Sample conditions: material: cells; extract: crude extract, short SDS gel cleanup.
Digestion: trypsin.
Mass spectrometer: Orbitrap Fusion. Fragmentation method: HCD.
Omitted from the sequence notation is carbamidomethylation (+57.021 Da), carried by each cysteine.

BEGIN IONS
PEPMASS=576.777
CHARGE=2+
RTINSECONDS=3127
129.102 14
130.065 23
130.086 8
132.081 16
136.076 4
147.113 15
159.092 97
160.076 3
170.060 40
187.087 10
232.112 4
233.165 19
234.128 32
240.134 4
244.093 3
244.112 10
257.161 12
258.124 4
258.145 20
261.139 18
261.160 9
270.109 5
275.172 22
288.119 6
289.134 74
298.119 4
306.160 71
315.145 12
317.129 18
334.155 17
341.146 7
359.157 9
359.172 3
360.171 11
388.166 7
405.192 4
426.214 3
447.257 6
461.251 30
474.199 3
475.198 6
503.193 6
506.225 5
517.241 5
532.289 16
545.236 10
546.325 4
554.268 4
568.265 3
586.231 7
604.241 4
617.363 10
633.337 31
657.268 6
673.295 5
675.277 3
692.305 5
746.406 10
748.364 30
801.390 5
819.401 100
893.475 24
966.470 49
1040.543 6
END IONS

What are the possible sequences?
WFADTAWQK
Reliability: 99%

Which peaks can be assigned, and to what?
y7	819.401
imm W	159.092
a2	306.160
y8	966.470
y5	633.337
y3	461.251
y6	748.364
y2	275.172
y2-17	258.145
b2	334.155
y4	532.289
y1	147.113
y1-18	129.102
WQ internal	315.145
y2-18	257.161
ADTA internal	359.157
y1-17	130.086
ADT internal	288.119
ADT-18 internal	270.109
y7-18	801.390
b6	692.305
b3	405.192
AW internal	258.124
precursor-17^2	568.265
DTAW internal	474.199
TAW internal	359.172

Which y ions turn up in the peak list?
y1, y2, y3, y4, y5, y6, y7 and y8.

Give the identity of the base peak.
What appears at m/z 819.401 is y7, namely the last 7 residues (ADTAWQK), charge 1+.

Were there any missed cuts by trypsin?
No site was missed.

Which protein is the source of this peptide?
Glutamine-binding periplasmic protein (SMUL_0182, A0AA86AJM3, Sulfurospirillum multivorans), residues 255 to 263.